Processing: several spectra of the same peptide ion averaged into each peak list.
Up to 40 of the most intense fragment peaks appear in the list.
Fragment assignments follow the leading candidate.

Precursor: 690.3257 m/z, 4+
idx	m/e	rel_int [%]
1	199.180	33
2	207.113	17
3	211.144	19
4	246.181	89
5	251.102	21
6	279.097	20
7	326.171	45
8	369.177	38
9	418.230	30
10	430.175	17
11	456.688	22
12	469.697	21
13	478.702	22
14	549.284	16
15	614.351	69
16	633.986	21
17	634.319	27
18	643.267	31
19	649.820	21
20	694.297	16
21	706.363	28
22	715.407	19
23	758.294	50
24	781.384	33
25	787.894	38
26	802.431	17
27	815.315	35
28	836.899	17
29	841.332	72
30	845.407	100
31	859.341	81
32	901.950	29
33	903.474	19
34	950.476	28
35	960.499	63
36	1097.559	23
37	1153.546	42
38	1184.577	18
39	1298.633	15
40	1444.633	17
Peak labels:
* 246.181 = y2
* 418.230 = y4
* 614.351 = y6
* 802.431 = y8
* 903.474 = y9
* 960.499 = y10
* 1097.559 = y11
* 549.284 = y11²⁺
* 1298.633 = y13
* 649.820 = y13²⁺
* 706.363 = y14²⁺
* 787.894 = y15²⁺
* 845.407 = y16²⁺
* 901.950 = y17²⁺
* 950.476 = y18²⁺
* 633.986 = y18³⁺
* 643.267 = b6
* 758.294 = b7
* 859.341 = b8
* 430.175 = b8²⁺
* 478.702 = b9²⁺
* 836.899 = y16-NH3²⁺
* 694.297 = b7-CH4SO
* 841.332 = b8-H2O
* 469.697 = b9-H2O²⁺
* 211.144 = int(PI)
* 251.102 = int(DY-CO)
* 279.097 = int(DY)
* 326.171 = int(PID)
* 369.177 = int(PVGD)
* 634.319 = y18³⁺ M+1
Leading candidate: M(ox)AMHGVDTPIDYLNSHGTSTPVGDVK [50%] / MAM(ox)HGVDTPIDYLNSHGTSTPVGDVK [50%]
The site of the modification is ambiguous.
Organism: Escherichia coli

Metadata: Source species: Escherichia coli. The technique used to fragment the peptides was HCD.